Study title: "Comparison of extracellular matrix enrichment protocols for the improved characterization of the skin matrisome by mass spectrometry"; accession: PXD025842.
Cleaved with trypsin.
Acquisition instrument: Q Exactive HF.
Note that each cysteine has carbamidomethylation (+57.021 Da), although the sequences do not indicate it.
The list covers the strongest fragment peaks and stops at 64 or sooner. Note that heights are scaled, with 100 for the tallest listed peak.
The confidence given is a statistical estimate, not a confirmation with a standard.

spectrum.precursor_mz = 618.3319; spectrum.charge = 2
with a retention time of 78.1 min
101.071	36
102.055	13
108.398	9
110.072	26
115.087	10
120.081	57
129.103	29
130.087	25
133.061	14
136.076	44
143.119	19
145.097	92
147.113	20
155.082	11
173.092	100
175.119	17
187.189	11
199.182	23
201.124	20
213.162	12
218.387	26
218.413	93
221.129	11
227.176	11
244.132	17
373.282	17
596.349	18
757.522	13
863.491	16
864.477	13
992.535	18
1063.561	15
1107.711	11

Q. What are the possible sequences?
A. TAAEN(+0.98)EFVLLK [high]

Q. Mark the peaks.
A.
  147.113 y1
  373.282 y3
  863.491 y7
  992.535 y8
  1063.561 y9
  173.092 b2
  244.132 b3
  129.103 y1-H2O
  130.087 y1-NH3
  155.082 b2-H2O
  145.097 a2
  199.182 int. LL-CO
  213.162 int. VL
  227.176 int. LL
  102.055 Imm-E
  120.081 Imm-F

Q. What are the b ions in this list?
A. b2 and b3.

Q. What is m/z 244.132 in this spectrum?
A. The m/z 244.132 peak is b3, meaning the first 3 residues (TAA), charge 1+.

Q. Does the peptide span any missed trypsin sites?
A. Zero missed sites.